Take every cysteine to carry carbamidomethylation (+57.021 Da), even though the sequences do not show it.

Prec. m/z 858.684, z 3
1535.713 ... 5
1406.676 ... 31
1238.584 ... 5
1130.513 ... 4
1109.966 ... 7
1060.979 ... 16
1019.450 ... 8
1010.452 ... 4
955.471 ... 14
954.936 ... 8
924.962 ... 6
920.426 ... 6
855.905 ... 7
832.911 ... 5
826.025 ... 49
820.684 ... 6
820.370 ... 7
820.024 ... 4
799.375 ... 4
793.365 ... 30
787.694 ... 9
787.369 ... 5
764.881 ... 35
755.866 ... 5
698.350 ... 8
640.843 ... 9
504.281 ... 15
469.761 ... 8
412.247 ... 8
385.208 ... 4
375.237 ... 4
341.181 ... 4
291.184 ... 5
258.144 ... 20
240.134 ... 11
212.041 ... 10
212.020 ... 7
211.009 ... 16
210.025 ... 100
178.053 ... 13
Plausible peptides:
1. KET(ph)ES(ph)EAEDDNLDDLERHLR - almost certain, 99%
Modifications: phosphorylation on T3 and phosphorylation on S5; Formula: C97H158N30O48P2; Backbone bonds with an ion: 9 of 19; Protein: Serine/arginine repetitive matrix protein 1 (Srrm1, Q52KI8); Taxon: Mus musculus; Measured neutral mass: 2573.030 Da; Order not shown by the fragments: K1-E2, T3-S5, A7-E8, N11-D13, L15-E16, R17-R20
Matched peaks: 240.134: b2-H2O; 258.144: b2; 291.184: y4^2; 341.181: b3-H3PO4; 412.247: y6^2; 469.761: y7^2; 640.843: y10^2; 698.350: y11^2; 755.866: y12^2; 826.025: p-H3PO4^3; 855.905: y14^2; 920.426: y15^2; 954.936: y16-H3PO4^2; 1019.450: y17-H3PO4^2; 1109.966: y18-H3PO4^2

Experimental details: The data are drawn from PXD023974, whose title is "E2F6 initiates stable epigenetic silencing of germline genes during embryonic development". organism=Mus musculus. Sample conditions: strain: E14TG2a embryonic stem cells; material: nuclear extract; genotype: control (no tagged E2F6); treatment: anti-HA immunoprecipitation. Instrument | Q Exactive Plus.